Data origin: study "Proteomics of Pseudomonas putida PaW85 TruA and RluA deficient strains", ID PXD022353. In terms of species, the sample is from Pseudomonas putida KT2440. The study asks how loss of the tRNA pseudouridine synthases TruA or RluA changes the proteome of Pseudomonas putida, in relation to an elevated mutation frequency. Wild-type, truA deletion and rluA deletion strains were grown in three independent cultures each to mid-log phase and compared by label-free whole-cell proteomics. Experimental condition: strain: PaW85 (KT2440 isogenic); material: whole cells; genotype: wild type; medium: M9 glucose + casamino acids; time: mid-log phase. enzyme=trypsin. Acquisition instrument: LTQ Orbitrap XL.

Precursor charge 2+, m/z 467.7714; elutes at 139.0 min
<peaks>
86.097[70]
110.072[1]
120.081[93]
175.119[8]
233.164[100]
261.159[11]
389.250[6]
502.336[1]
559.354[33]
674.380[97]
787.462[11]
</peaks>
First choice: FIDGLTIR - low; FLDGLTIR - low
Annotated peaks (best match): 86.10 (L/I immonium); 120.08 (F immonium); 175.12 (y1); 233.16 (a2); 261.16 (b2); 389.25 (y3); 502.34 (y4); 559.35 (y5); 674.38 (y6); 787.46 (y7)